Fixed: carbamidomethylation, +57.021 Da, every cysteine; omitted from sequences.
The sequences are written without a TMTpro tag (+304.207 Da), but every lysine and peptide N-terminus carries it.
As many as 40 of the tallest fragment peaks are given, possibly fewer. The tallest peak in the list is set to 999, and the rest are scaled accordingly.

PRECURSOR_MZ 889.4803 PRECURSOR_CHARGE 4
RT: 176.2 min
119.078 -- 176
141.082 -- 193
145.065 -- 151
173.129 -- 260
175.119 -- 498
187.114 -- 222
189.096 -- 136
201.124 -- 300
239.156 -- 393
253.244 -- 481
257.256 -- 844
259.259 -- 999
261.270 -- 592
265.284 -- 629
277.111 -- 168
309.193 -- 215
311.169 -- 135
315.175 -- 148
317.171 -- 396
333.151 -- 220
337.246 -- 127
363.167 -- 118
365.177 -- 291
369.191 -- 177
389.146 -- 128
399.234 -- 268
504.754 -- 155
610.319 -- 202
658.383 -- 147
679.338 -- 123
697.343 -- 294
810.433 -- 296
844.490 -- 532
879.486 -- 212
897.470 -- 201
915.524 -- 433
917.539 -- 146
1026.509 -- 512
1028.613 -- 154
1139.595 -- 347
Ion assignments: {"175.119": "y1 +R", "658.383": "y5", "844.490": "y7 +SV", "915.524": "y8 +A", "1028.613": "y9 +L", "610.319": "b3 +M[Oxidation]AS", "697.343": "b4 +S", "810.433": "b5 +L", "897.470": "b6 +S", "1026.509": "b7 +E", "1139.595": "b8 +L", "679.338": "b4-H2O"}
Assignment: M[Oxidation]ASSLSELSGSVAQTVTQVQTTLASVQELLR
Assignment confidence: probable
Chemical formula: C144[13C]7H261N39[15N]2O54S
Calculated monoisotopic mass: 3553.8834 Da
Error: +2.4 ppm
Measured neutral mass: 3553.892 Da
Order not shown by the fragments: M1-S3, S9-T22, S25-V26, Q27-L30

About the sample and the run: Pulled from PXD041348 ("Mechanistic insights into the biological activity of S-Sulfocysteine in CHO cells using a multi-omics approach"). The sample was taken from Cricetulus griseus. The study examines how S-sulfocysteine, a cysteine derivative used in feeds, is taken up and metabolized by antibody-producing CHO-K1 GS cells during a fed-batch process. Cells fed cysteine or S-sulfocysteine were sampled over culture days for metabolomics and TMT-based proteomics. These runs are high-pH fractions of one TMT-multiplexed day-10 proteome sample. Sample conditions: run type: fraction series; strain: CHO-K1 GS; material: cells; extract: tryptic peptides, high pH reversed-phase fraction; fraction: fraction 4. enzyme=trypsin. Spectra were acquired on timsTOF Pro.